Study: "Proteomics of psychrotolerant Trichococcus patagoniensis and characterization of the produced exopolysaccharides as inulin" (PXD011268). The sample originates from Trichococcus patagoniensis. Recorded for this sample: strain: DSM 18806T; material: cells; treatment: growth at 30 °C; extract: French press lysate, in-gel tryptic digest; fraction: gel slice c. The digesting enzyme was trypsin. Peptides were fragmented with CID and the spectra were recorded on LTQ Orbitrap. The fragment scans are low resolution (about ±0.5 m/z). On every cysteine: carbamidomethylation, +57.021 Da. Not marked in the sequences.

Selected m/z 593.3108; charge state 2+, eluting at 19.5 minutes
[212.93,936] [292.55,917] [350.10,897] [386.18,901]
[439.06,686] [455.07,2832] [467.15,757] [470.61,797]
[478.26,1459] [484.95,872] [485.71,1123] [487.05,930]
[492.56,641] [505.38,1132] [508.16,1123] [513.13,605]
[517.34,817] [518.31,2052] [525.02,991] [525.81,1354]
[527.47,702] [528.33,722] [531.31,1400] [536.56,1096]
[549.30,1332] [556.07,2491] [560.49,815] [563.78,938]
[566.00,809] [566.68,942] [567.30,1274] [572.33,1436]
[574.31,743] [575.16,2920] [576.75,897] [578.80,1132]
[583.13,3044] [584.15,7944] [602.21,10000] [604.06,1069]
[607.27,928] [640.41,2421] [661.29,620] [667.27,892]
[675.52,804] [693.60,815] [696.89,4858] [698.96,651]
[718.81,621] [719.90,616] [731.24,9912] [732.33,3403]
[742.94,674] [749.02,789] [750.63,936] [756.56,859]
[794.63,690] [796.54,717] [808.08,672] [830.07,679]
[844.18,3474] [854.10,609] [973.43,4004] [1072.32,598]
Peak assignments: y4 at 505.38, y5 +P at 602.21, y6 +E at 731.24, y7 +L at 844.18, y8 +E at 973.43, y9 +V at 1072.32, b2 +IV at 212.93, b4 +EL at 455.07, y4-H2O or y8²⁺ at 487.05, y6 M+1 at 732.33
Putative IDs:
1. IVELEPSENR: high, 99%
PTMs: none | Molecular formula: C50H84N14O19 | Cleavages seen: 6 of 9 | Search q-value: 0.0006